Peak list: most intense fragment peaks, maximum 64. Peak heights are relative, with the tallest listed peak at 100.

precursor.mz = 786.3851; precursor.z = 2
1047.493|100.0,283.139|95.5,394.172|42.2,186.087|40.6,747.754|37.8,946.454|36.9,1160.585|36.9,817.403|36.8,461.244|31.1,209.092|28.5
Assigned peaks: internal GQ = 186.087 | b2-H2O = 209.092 | internal PGQ = 283.139 | b4-H2O = 394.172 | y4 = 461.244 | y7 = 817.403 | y8 = 946.454 | y9 = 1047.493 | y10 = 1160.585
Call: EPGQLTEDQITANR
Conf.: fairly confident
Alternative assignments: nothing close
PTMs: none; Molecular formula: C64H106N20O26; Monoisotopic mass: 1570.7587 Da; Matched intensity: 92%; Bond coverage: 5 of 13; Observed mass: 1570.756 Da

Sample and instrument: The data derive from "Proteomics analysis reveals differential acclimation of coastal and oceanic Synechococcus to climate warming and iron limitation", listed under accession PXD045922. The sample: organism: Synechococcus sp; material: cells; medium: Aquil synthetic seawater. The protein sample was treated with trypsin for digestion. Spectra were acquired on Q Exactive.